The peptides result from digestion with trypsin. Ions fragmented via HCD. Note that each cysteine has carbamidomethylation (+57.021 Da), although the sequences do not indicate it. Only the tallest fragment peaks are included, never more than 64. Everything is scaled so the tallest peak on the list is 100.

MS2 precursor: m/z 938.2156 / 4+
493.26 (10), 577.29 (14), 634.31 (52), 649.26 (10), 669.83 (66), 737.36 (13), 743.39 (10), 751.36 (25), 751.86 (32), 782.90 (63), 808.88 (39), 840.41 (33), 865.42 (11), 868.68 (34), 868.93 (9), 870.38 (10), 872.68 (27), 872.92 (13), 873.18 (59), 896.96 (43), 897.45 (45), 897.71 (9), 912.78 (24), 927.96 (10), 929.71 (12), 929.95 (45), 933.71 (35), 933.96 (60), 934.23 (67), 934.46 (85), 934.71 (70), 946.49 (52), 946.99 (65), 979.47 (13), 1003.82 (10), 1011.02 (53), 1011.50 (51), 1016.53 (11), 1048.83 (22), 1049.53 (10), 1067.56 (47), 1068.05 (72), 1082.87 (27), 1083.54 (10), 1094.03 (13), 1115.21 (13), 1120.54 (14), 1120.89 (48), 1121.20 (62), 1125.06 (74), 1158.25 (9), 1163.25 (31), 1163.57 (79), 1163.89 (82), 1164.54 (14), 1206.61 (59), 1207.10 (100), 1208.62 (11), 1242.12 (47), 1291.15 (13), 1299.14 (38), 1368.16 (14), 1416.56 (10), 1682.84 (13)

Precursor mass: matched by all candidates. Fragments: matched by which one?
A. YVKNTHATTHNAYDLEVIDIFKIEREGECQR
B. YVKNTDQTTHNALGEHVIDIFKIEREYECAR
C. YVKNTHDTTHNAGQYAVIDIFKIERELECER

A; YVKNTHATTHNAYDLEVIDIFKIEREGECQR.

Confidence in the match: 0.99
Peaks accounted for:
577.29  b10^2
634.31  b11^2
649.26  y5
669.83  b12^2
743.39  b6
751.36  b13^2
751.86  b13^2+i
782.90  y12^2
808.88  b14^2
840.41  y13^2
865.42  b15^2
872.68  y29^4
896.96  y14^2
897.45  b8-H2O
929.95  b16^2
933.71  p-H2O^4
933.96  p-NH3^4
946.49  y15^2
946.99  y15^2+i
979.47  b17^2
1011.02  y16^2
1016.53  b9
1048.83  y26^3
1067.56  y17^2
1120.54  y28^3
1125.06  y18^2
1163.25  y29^3
1163.57  y29^3+i
1206.61  y19^2
1242.12  y20^2
1299.14  y21^2